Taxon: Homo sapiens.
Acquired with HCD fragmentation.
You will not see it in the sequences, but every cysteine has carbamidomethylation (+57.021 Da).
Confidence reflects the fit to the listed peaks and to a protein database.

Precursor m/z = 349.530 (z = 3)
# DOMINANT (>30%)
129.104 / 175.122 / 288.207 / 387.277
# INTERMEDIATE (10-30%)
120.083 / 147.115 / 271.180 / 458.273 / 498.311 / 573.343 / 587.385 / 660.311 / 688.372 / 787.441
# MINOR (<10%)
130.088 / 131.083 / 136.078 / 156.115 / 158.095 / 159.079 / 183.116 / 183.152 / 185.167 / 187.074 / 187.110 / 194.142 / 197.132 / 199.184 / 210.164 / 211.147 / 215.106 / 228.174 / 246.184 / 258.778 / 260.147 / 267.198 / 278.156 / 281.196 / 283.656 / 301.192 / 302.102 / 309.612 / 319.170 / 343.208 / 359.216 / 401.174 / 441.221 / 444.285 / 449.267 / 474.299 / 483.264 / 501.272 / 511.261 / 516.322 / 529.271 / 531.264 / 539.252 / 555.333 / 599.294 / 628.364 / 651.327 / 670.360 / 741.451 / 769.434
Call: MKVDGEVLR
Estimated probability: 0.99
Modified residues: none | Molecular formula: C44H79N13O14S | Matched intensity: 60% | Neutral mass: 1045.568 Da | Order not fixed by the main ion series: none
Identified fragments:
158.095 y1-17
159.079 int. GE-28
175.122 y1
187.074 int. GE
187.110 int. VD-28
194.142 y3^2+
215.106 int. VD
228.174 int. KV
260.147 b2
271.180 y2-17
288.207 y2
302.102 int. DGE
359.216 b3
387.277 y3
401.174 int. VDGE
449.267 y8-18^2+
458.273 y8^2+
498.311 y4-18
516.322 y4
531.264 b5
555.333 y5-18
573.343 y5
660.311 b6
670.360 y6-18
688.372 y6
769.434 y7-18
787.441 y7